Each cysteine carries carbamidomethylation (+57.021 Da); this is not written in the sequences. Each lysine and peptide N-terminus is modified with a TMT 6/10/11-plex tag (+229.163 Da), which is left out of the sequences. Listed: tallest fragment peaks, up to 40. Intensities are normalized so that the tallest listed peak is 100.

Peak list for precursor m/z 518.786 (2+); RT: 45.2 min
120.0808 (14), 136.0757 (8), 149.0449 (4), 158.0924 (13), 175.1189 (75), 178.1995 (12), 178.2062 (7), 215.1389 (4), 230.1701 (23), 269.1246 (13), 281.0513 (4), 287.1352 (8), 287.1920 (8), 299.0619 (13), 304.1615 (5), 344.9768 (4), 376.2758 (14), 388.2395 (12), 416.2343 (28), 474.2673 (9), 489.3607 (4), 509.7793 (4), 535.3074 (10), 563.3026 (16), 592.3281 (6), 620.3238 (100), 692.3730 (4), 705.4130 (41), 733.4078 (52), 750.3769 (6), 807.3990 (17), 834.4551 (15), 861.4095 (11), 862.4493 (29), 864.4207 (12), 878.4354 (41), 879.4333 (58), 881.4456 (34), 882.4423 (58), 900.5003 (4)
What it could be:
  GEFGLER (confident, 99%)
Monoisotopic mass: 1035.5552 Da
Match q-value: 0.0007
Protein's organism: Mus musculus
Precursor neutral mass: 1035.557 Da
Residues whose order the peaks leave open: none
Fragment assignments: 620.3238 -> b4, 175.1189 -> y1, 733.4078 -> b5, 705.4130 -> a5, 862.4493 -> b6, 416.2343 -> b2, 230.1701 -> whole tag, 563.3026 -> b3, 834.4551 -> a6, 120.0808 -> Imm-F, 158.0924 -> y1-NH3, 388.2395 -> a2, 535.3074 -> a3, 474.2673 -> y4, 287.1920 -> b1, 287.1352 -> y2-NH3, 750.3769 -> y6, 592.3281 -> a4, 304.1615 -> y2, 509.7793 -> p-H2O++

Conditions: Sampled organism(s): Mus musculus. The sample: run type: fraction series; material: liver; genotype: Hlcs floxed; time: 24 h fasted; tmt mix: eGFP-injected control and iCre-injected Hlcs liver knockout; fraction: 20. Digest: trypsin. Acquired on Orbitrap Fusion Lumos with HCD.